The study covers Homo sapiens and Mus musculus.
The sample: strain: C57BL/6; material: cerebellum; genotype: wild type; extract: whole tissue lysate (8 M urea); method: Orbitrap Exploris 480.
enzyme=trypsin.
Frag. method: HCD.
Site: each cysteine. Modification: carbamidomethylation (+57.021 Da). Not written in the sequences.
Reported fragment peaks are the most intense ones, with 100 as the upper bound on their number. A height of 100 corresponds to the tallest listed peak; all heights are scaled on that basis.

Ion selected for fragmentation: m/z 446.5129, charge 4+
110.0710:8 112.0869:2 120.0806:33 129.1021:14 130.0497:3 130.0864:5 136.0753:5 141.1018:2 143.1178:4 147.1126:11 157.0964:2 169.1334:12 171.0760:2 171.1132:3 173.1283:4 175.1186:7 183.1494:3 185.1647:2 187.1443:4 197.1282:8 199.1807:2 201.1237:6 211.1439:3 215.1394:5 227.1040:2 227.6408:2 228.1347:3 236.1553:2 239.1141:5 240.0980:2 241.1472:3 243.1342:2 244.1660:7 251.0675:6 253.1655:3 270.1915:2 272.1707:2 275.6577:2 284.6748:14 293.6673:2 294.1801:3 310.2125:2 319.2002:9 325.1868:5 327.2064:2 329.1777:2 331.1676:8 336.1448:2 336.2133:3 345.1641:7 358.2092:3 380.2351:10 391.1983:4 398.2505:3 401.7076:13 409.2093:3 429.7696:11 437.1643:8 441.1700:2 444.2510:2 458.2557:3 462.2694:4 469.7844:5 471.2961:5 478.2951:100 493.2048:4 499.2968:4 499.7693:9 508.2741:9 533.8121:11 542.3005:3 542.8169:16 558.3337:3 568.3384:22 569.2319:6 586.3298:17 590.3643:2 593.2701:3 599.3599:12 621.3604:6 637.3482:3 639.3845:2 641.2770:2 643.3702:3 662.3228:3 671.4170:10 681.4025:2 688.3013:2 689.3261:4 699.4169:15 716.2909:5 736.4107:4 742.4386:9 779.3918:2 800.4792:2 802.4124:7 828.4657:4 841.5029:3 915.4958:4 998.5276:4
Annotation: 112.0869 R-NH3 immonium, 120.0806 F immonium, 143.1178 int. VA-CO, 169.1334 int. PV-CO, 171.1132 int. VA, 173.1283 int. SL-CO, 175.1186 y1, 183.1494 int. LP-CO, 197.1282 int. PV, 201.1237 int. SL, 211.1439 int. LP, 215.1394 int. LE-CO, 227.1040 int. EP, 241.1472 b4-H2O++, 243.1342 int. LE, 253.1655 b2-NH3, 270.1915 b2, 272.1707 y2, 293.6673 b5++, 319.2002 y8+++, 380.2351 y6++, 398.2505 b3, 429.7696 y7++, 469.7844 y8-NH3++, 478.2951 y8++, 499.2968 b4, 533.8121 y9-H2O++, 542.8169 y9++, 558.3337 a5, 586.3298 b5, 599.3599 y10++, 671.4170 a6, 681.4025 b6-H2O, 699.4169 b6, 742.4386 y6-NH3, 828.4657 b7, 841.5029 y7-NH3
Top hit: LRQTSLEPVAFRLPR [confident]
Elemental formula: C80H135N25O21; Theoretical neutral mass: 1782.0264 Da; Backbone bonds with an ion: 10 of 14; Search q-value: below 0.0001; Order not shown by the fragments: L1-R2, A10-L13